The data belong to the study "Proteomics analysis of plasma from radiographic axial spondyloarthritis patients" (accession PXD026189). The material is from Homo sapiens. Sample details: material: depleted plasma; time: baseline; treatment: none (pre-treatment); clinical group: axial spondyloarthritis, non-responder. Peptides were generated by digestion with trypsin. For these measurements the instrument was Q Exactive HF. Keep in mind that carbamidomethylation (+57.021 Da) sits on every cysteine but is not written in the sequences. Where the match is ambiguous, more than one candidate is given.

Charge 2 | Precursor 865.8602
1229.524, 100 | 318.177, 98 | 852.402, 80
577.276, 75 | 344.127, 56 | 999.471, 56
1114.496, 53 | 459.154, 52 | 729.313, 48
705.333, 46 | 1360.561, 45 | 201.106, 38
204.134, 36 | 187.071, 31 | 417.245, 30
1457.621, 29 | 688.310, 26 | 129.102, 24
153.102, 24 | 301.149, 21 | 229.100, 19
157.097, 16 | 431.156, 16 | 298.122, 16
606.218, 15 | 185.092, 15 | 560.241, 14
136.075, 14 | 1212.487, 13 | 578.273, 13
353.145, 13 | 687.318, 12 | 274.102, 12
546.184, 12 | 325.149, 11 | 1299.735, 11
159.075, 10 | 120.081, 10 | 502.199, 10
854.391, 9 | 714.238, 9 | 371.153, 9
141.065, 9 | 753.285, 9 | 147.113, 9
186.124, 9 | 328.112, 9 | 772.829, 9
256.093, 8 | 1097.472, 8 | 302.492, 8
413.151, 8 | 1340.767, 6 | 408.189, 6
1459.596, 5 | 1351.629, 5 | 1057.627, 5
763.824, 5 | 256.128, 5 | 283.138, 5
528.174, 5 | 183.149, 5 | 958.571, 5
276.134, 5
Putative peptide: ADSPMDDFFQCVNGK 99%
Formula: C73H107N19O26S2
Monoisotopic mass: 1729.7076 Da
Mass error: -1.0 ppm
Bond coverage: 13 of 14
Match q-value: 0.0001
From protein: Complement factor I (CFI, P05156)
Residues: 219-233
Taxon: Homo sapiens
Neutral mass: 1729.706 Da
Fragment ions: 147.113 (y1+), 204.134 (y2+), 318.177 (y3+), 417.245 (y4+), 577.276 (y5+), 705.333 (y6+), 852.402 (y7+), 999.471 (y8+), 1114.496 (y9+), 1229.524 (y10+), 1360.561 (y11+), 1457.621 (y12+), 729.313 (y12++), 772.829 (y13++), 187.071 (b2+), 274.102 (b3+), 371.153 (b4+), 502.199 (b5+), 129.102 (y1-H2O+), 186.124 (y2-H2O+), 301.149 (y3-NH3+), 688.310 (y6-NH3+), 1097.472 (y9-NH3+), 1212.487 (y10-NH3+), 763.824 (y13-H2O++), 256.093 (b3-H2O+), 353.145 (b4-H2O+), 714.238 (b7-H2O+), 159.075 (a2+), 157.097 (internal-SP-CO), 185.092 (internal-SP), 201.106 (internal-PM-CO), 229.100 (internal-PM), 276.134 (internal-FQ), 344.127 (internal-PMD), 431.156 (internal-DSPM), 459.154 (internal-PMDD), 606.218 (internal-PMDDF), 753.285 (internal-PMDDFF), 120.081 (imm(F))